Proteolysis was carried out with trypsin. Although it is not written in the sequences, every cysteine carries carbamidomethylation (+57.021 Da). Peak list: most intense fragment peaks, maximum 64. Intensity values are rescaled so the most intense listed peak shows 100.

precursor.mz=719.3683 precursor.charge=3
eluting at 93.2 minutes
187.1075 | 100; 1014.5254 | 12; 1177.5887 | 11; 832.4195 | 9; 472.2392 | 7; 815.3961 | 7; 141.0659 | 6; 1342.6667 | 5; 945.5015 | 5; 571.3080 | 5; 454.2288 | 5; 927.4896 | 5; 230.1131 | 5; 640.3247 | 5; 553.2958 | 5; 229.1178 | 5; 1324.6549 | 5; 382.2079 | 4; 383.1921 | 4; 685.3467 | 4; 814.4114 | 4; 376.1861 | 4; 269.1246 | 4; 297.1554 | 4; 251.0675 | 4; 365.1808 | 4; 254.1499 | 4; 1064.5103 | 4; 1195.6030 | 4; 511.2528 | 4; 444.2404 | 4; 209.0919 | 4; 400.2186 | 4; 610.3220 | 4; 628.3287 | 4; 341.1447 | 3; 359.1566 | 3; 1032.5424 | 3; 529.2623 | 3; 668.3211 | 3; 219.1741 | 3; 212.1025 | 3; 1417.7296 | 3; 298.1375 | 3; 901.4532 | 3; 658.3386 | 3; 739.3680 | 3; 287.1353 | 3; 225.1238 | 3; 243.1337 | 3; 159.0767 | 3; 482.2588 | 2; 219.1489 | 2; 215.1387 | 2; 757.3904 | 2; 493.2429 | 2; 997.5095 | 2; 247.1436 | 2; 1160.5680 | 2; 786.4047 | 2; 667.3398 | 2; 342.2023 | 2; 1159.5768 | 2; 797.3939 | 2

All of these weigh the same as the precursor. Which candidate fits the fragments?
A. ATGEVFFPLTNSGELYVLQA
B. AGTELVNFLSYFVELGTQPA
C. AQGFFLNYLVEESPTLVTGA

AGTELVNFLSYFVELGTQPA, listed as B. Totals of matched b and y ions: 3 for A, 11 for B and 0 for C.

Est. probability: 0.99
Matched peaks: 141.0659 [internal GT-H2O] | 159.0767 [internal GT] | 187.1075 [y2] | 212.1025 [b3-H2O] | 215.1387 [internal EL-CO] | 219.1489 [internal FV-CO] | 225.1238 [internal EL-H2O] | 229.1178 [internal VE] | 230.1131 [b3] | 243.1337 [internal EL] | 247.1436 [internal FV] | 269.1246 [internal GTQ-H2O] | 287.1353 [internal GTQ] | 297.1554 [y3-H2O] | 298.1375 [y3-NH3] | 341.1447 [b4-H2O] | 342.2023 [internal ELV] | 359.1566 [b4] | 376.1861 [internal FVE] | 400.2186 [internal LGTQ] | 454.2288 [b5-H2O] | 472.2392 [b5] | 511.2528 [internal FLSY] | 553.2958 [b6-H2O] | 571.3080 [b6] | 667.3398 [b7-H2O] | 668.3211 [b7-NH3] | 685.3467 [b7] | 814.4114 [b8-H2O] | 815.3961 [b8-NH3] | 832.4195 [b8] | 927.4896 [b9-H2O] | 945.5015 [b9] | 1014.5254 [b10-H2O] | 1032.5424 [b10] | 1177.5887 [b11-H2O] | 1195.6030 [b11] | 1342.6667 [b12]